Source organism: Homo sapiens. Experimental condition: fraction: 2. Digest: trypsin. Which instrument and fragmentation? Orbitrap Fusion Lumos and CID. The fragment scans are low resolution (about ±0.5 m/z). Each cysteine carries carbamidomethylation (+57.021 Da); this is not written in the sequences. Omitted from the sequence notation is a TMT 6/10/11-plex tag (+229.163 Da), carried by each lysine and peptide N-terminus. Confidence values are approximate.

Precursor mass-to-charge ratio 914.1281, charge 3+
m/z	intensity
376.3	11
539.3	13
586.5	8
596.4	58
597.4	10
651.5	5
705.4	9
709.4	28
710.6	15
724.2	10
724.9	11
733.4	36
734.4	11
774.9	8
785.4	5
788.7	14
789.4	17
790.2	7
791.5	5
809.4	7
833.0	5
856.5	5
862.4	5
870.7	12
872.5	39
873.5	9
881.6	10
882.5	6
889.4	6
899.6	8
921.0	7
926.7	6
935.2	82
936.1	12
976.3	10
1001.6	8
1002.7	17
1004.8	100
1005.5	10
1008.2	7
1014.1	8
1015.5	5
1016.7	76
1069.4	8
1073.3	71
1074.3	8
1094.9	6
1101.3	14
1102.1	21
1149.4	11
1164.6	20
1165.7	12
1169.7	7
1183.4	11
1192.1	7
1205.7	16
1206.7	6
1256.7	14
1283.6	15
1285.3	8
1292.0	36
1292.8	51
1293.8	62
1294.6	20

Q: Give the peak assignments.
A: y1 376.3, y2 539.3, b8++ 586.5, y3 596.4, y3 isotope 597.4, a4 705.4, y4 709.4, y4 isotope 710.6, b4 733.4, b4 isotope 734.4, y10++ 785.4, b12++ 870.7, y5 872.5, y5 isotope 873.5, b13++ 935.2, y13++ 976.3, y6 1001.6, y14++ 1004.8, b7 1015.5, b14++ 1016.7, y15++ 1069.4, b15++ 1073.3, y16++ 1149.4, y7 1164.6, y7 isotope 1165.7, b17++ 1183.4, y17++ 1205.7, y8 1293.8, y8 isotope 1294.6

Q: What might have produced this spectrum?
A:
  TLCEGPQRFEEYEYLGYK (high)

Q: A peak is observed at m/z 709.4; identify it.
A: Peak at m/z 709.4, assigned y4: the last 4 residues (LGYK), charge 1+.

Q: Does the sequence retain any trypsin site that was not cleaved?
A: It contains 1, located after R8.

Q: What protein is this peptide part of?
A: Prolyl 3-hydroxylase 2 (P3H2, Q8IVL5), residues 249 to 266.

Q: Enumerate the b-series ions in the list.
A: b4, b7, b8, b12, b13, b14, b15 and b17.